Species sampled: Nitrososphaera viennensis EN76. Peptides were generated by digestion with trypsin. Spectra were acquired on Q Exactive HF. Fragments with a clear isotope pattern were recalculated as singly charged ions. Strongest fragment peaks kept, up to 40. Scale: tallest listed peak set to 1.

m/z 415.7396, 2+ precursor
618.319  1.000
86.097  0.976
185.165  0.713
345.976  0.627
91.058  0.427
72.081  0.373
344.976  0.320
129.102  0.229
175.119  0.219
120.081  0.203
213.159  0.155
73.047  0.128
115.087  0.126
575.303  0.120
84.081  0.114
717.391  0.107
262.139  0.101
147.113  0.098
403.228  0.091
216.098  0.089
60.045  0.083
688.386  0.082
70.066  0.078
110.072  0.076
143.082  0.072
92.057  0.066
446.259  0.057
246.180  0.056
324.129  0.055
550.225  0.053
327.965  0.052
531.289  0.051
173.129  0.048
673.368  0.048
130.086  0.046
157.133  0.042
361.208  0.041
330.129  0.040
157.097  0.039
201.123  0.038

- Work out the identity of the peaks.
  175.12: y1; 403.23: y3; 531.29: y4; 618.32: y5; 717.39: y6; 213.16: b2; 185.17: a2; 216.10: int SQ; 60.05: immonium S; 72.08: immonium V; 86.10: immonium L/I

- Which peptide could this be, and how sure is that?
  LVSQIDR [firm]

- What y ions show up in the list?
  y1, y3, y4, y5 and y6.

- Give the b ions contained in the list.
  b2.

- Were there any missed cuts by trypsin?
  The peptide contains none.